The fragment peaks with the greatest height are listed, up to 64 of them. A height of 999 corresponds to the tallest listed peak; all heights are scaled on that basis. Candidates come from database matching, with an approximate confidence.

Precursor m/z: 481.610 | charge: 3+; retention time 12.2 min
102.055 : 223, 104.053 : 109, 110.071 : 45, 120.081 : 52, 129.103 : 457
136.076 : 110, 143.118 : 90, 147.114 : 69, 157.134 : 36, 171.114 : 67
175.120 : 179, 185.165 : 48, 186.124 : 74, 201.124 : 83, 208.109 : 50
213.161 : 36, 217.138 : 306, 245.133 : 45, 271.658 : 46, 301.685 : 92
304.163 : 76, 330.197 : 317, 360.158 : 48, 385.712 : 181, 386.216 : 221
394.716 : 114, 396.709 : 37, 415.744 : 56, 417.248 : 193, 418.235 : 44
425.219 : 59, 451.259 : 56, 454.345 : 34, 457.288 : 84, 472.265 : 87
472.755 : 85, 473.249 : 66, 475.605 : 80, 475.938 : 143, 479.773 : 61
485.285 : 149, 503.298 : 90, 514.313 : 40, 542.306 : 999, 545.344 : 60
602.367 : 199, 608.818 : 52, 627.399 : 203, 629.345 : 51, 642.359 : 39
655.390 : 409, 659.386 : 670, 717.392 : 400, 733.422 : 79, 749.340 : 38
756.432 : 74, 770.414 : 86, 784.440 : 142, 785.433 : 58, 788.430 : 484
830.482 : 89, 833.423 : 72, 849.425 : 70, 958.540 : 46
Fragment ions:
mz,ion
542.306,b6
659.386,y6
788.430,y7
655.390,b7
330.197,y6++
102.055,imm. E
386.216,b4
627.399,a7
602.367,y5
417.248,y3
385.712,y7-H2O++
175.120,y1
485.285,b5
475.938,prec-NH3+++
784.440,b8
394.716,y7++
301.685,y5++
143.118,internal GL-CO
770.414,y7-H2O
457.288,a5
475.605,prec-H2O+++
304.163,y2
186.124,internal GK
171.114,internal GL
479.773,y9++
545.344,y4
451.259,y8++
958.540,y9
271.658,b6++
514.313,a6
642.359,y6-NH3
Ranking:
- RATGVGLEGGKIER	0.99
PTMs: none
Chemical formula: C60H107N21O20
Monoisotopic mass: 1441.8001 Da
Matched intensity: 66%
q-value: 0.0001
From protein: TldD protein (SAMN02745219_01738, A0A1M6GHM3)
Observed mass: 1441.808 Da
Order not fixed by the main ion series: R1-G4

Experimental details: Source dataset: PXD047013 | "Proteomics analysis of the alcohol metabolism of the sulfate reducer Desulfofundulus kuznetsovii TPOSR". Material from Desulfofundulus sp. TPOSR was analysed. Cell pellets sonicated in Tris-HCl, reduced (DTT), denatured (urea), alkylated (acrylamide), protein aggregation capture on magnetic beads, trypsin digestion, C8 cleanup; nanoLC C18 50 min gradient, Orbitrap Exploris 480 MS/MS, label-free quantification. Conditions of this sample: strain: TPOSR (DSM 110707); genome: GCF_011393055.1; material: cells; treatment: lactate (20 mM) as electron donor; time: mid-exponential phase. Proteolytic enzyme: trypsin. These are HCD spectra acquired on Orbitrap Exploris 480.